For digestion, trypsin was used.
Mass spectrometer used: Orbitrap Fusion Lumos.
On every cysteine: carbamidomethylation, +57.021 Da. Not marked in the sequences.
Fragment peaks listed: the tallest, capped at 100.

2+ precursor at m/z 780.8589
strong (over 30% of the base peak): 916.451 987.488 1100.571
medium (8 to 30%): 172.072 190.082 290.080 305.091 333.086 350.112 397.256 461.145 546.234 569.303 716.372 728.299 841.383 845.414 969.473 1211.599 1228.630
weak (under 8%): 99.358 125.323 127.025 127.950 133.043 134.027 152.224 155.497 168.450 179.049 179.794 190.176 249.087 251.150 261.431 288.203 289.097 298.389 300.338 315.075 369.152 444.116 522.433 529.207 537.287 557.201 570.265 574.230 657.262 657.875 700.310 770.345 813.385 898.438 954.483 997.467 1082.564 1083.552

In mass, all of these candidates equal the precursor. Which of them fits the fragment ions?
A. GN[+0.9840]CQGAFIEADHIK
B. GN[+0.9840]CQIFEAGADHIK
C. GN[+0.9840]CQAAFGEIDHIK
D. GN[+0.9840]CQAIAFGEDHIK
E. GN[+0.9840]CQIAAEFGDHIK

Option E: GN[+0.9840]CQIAAEFGDHIK.

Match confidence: confident, 98%
Interpreted peaks:
987.488	y9
916.451	y8
1100.571	y10
333.086	b3
716.372	y6
845.414	y7
969.473	y9-H2O
461.145	b4
1211.599	y11-NH3
546.234	a5
397.256	y3
569.303	y5
1228.630	y11
305.091	a3
133.043	immonium C(cam)
444.116	b4-NH3
251.150	int(HI)
574.230	b5
1082.564	y10-H2O
898.438	y8-H2O
1083.552	y10-NH3
289.097	int(CQ)
557.201	b5-NH3
315.075	b3-H2O